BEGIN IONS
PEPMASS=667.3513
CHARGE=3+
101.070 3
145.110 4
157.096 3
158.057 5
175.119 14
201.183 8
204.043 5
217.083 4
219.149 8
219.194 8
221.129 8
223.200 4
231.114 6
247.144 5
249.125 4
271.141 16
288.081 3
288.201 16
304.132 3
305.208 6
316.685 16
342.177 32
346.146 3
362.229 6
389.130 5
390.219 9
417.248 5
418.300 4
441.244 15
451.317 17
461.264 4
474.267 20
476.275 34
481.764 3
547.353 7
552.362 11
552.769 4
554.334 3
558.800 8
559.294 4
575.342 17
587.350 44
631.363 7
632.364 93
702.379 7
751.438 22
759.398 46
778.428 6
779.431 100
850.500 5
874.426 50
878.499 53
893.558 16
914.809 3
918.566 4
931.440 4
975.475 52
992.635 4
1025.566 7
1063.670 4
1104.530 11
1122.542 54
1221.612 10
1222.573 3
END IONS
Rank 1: (itraq8)-GNVGFVFTN(deam)GDLGEIR
Confidence: 99%
Other contenders: n/a
Monoisotopic mass: 1999.0318 Da; Share of listed intensity explained: 76%; Cleavages seen: 15 of 15; Protein match: Large ribosomal subunit protein uL10-like insertion domain-containing protein (PTTT1_LOCUS16988, A0A8J9X1H6); Protein positions: 84-99; Order taken from the database: none
Matched peaks:
mz,ion
157.096,internal VG
175.119,y1
217.083,internal TN(deam)
219.149,internal FV-28
221.129,internal FT-28
231.114,internal FT-18
247.144,internal FV
249.125,internal FT
271.141,internal NVG
288.081,internal N(deam)GD
288.201,y2
362.229,b1
389.130,internal TN(deam)GD
417.248,y3
474.267,y4
476.275,b2
547.353,a3
552.769,y10-18^2
575.342,b3
587.350,y5
632.364,b4
702.379,y6
751.438,a5
759.398,y7
779.431,b5
874.426,y8
878.499,b6
975.475,y9
1025.566,b7
1104.530,y10-18
1122.542,y10
1221.612,y11

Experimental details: Sample source (organism): Phaeodactylum tricornutum. Recorded for this sample: material: cells. The protease here was trypsin. MS instrument: LTQ Orbitrap Velos.